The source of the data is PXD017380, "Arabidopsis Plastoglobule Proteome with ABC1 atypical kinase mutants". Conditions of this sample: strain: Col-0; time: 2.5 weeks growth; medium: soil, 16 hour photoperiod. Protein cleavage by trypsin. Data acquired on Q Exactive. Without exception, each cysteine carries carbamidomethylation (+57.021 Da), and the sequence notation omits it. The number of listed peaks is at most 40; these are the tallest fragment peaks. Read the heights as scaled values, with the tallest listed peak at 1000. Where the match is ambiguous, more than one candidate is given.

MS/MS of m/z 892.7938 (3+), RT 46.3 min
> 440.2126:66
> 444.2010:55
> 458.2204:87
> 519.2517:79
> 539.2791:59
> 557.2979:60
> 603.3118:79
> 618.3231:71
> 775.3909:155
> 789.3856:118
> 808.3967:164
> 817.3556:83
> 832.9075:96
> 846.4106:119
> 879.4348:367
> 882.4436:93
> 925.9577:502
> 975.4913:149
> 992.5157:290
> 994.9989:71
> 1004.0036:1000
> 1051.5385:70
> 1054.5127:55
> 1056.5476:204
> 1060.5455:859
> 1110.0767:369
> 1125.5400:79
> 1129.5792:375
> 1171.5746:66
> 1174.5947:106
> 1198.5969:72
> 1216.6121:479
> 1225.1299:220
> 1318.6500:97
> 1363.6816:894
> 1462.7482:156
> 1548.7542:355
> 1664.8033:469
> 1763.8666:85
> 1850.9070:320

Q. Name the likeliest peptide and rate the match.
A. LNTEVLGVSVDSVFSHLAW[Trp->Kynurenin]VQTDR (fairly high, 90%)

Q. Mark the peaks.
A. y(18)++ (1004.0036); y(11) (1363.6816); y(19)++ (1060.5455); y(16)++ (925.9577); y(10) (1216.6121); y(14) (1664.8033); y(9) (1129.5792); y(20)++ (1110.0767); y(7) (879.4348); y(16) (1850.9070); y(8) (992.5157); y(22)++ (1225.1299); y(6) (808.3967); y(12) (1462.7482); y(13)++ (775.3909); y(17)++ (975.4913); y(21)++ (1174.5947); y(14)++ (832.9075); y(15)++ (882.4436); b(4) (458.2204); y(15) (1763.8666); y(4) (519.2517); y(10)-H2O (1198.5969); y(5) (618.3231); y(18)-H2O++ (994.9989); y(19)-H2O++ (1051.5385); b(5) (557.2979); b(5)-H2O (539.2791)